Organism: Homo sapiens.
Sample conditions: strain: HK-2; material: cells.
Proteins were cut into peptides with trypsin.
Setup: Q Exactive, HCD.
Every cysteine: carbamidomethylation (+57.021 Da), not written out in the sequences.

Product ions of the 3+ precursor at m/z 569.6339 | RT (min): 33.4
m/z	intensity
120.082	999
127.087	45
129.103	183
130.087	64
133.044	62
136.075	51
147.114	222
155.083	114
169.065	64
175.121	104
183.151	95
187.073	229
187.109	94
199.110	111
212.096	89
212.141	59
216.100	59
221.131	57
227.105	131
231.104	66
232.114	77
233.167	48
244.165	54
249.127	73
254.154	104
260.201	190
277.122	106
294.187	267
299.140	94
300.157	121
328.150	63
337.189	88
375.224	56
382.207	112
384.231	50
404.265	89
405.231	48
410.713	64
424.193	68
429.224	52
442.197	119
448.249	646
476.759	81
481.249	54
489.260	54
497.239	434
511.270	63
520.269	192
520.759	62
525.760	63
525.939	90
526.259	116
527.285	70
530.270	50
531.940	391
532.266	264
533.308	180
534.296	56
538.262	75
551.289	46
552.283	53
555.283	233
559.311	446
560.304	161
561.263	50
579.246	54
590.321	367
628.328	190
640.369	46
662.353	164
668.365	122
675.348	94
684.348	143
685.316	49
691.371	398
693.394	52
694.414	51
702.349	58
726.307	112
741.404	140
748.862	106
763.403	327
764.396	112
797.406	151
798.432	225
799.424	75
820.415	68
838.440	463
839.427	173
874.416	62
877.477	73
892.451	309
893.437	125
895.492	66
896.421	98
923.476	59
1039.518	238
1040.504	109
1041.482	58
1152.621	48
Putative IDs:
1. LPETNLFETEETRK: 99%
Chemical formula: C74H119N19O27
Mass error: +16.1 ppm
Explained intensity: 32%
Cleavages seen: 11 of 13
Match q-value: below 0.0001
From protein: Lysine--tRNA ligase (KARS1, Q15046)
Protein positions: 408-421
Precursor neutral mass: 1705.880 Da
What each peak is:
120.082 immonium F
763.403 y6
892.451 y7
1039.518 y8
555.283 b5
147.114 y1
520.269 y8²⁺
129.103 y1-H2O
533.308 y4
662.353 y5
797.406 y13²⁺
684.348 y11²⁺
668.365 b6
442.197 internal PETN
382.207 y6²⁺
748.862 y12²⁺
183.151 a2
675.348 y11-H2O²⁺
404.265 y3
538.262 b5-NH3
527.285 a5
130.087 y1-NH3
702.349 internal PETNLF
1152.621 y9
640.369 a6